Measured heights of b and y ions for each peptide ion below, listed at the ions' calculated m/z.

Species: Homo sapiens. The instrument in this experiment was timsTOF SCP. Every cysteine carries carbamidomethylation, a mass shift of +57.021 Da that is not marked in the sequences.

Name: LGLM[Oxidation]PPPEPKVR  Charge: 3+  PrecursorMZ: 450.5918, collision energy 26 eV
274.187 720 y2
284.197 546 b3
363.219 976 y6^2
402.282 837 y3
411.745 825 y7^2
431.232 801 b4
460.272 976 y8^2
499.335 616 y4
528.285 883 b5
533.789 999 y9^2
618.842 709 y11^2
628.378 639 y5
725.430 302 y6
822.483 418 y7
919.536 511 y8

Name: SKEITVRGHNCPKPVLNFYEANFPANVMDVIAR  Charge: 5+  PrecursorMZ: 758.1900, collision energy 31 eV
402.226 522 y7^2
458.309 205 y4
543.292 999 y10^2
561.804 522 b10^2
573.336 397 y5
616.826 628 y11^2
704.376 397 y6
803.444 377 y7
852.454 562 b15^2
917.487 351 y8
966.018 430 b17^2
988.524 324 y9
1085.577 185 y10
1185.605 265 b20^2

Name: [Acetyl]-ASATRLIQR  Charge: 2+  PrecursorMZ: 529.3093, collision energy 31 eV
201.087 365 b2
272.124 523 b3
303.178 482 y2
373.172 717 b4
416.262 386 y3
529.273 999 b5
529.346 76 y4
642.357 579 b6
685.447 282 y5
755.441 785 b7
857.532 303 y7
883.500 296 b8

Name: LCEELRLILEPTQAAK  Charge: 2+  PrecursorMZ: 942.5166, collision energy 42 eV
274.122 435 b2
289.187 306 y3
417.246 494 y4
532.207 588 b4
615.346 564 y6
645.291 341 b5
914.476 999 b7
1027.560 270 b8
1269.687 470 b10

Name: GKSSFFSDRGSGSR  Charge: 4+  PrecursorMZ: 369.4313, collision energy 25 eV
310.167 780 y6^2
319.172 593 y3
367.681 864 y7^2
406.204 427 y4
411.197 603 y8^2
463.226 864 y5
484.731 999 y9^2
507.256 531 b5

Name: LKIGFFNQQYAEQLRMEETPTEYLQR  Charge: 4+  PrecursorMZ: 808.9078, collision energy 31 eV
242.186 243 b2
303.178 168 y2
355.270 561 b3
410.739 305 b7^2
416.262 305 y3
453.738 999 y7^2
474.769 57 b8^2
504.261 128 y8^2
538.798 371 b9^2
559.360 190 b5
579.325 159 y4
620.330 508 b10^2
655.848 416 b11^2
706.429 389 b6
708.367 411 y5
720.370 367 b12^2
776.875 137 y12^2
784.399 411 b13^2
809.415 398 y6
820.472 239 b7
833.417 371 y13^2
840.941 128 b14^2
897.446 243 y14^2
906.468 270 y7
948.530 146 b8
961.967 420 y15^2
984.512 279 b16^2
997.486 402 y16^2
1049.033 199 b17^2
1076.589 172 b9
1079.018 362 y17^2
1113.554 256 b18^2
1164.078 115 b19^2

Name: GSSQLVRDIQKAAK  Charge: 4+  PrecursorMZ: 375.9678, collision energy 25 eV
218.150 999 y2
289.187 661 y3
417.282 154 y4
545.341 353 y5
571.356 968 y10^2

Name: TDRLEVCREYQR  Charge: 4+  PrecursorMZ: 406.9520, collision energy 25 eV
303.178 287 y2
373.183 453 b3
456.211 823 y6^2
466.241 537 y3
486.267 999 b4
505.745 897 y7^2
570.267 592 y8^2
595.283 278 y4
615.310 675 b5
626.809 490 y9^2
661.812 611 b10^2

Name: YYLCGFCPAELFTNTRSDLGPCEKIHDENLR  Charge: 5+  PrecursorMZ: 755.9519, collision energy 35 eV
327.134 638 b2
392.191 507 y6^2
402.246 784 y3
440.218 323 b3
531.289 522 y4
577.302 999 y9^2
600.249 615 b4
646.315 369 y5
657.270 400 b5
705.843 761 y11^2
783.374 353 y6
790.896 484 y13^2
804.339 845 b6
896.458 469 y7
964.369 230 b7
1077.521 330 y18^2
1098.480 146 b18^2
1128.045 492 y19^2
1201.579 384 y20^2

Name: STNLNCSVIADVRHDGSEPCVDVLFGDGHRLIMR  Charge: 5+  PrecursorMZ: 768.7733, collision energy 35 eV
303.130 253 b3
419.243 584 y3
441.758 435 y7^2
530.257 175 b5
532.328 130 y4
601.317 415 y10^2
657.859 311 y11^2
690.288 370 b6
707.393 422 y12^2
715.856 344 b13^2
764.906 999 y13^2
784.386 143 b14^2
814.440 370 y14^2
870.410 629 b16^2
876.388 266 b8
894.456 389 y15^2
942.982 480 y16^2
1060.509 117 b10
1201.626 253 y10

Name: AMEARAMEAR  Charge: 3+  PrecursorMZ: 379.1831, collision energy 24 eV
375.199 469 y3
467.232 999 y8^2
532.752 599 y9^2
559.266 321 b5
577.276 235 y5

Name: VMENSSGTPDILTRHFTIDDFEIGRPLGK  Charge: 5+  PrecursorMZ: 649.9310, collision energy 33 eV
231.116 206 b2
314.200 803 y6^2
317.218 911 y3
360.159 725 b3
370.742 637 y7^2
414.271 881 y4
474.202 588 b4
561.234 411 b5
566.311 999 y10^2
570.372 588 y5
623.825 930 y11^2
627.394 441 y6
705.287 421 b7
730.891 676 y13^2
740.478 568 y7
804.425 382 y14^2
806.335 255 b8
869.520 304 y8
903.388 255 b9
951.005 215 y16^2
1058.071 637 y18^2
1114.613 774 y19^2